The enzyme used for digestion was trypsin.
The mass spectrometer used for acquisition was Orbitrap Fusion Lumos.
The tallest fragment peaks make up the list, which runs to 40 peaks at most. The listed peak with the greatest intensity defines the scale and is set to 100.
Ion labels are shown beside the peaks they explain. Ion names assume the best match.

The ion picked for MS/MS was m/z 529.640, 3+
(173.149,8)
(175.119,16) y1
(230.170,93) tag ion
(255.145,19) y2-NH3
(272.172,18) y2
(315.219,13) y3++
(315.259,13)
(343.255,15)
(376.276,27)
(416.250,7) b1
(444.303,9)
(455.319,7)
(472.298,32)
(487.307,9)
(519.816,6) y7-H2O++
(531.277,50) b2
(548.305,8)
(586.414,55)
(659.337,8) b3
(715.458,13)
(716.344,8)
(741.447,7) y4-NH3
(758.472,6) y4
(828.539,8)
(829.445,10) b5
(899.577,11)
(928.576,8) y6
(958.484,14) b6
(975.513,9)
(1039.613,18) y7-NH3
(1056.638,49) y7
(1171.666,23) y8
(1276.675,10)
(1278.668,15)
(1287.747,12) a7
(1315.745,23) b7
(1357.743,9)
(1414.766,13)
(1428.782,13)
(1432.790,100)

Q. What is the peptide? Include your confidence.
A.
* (+229.16)-WDQGLEK(+229.16)PR	99%

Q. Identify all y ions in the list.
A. y1, y2, y3, y4, y6, y7 and y8.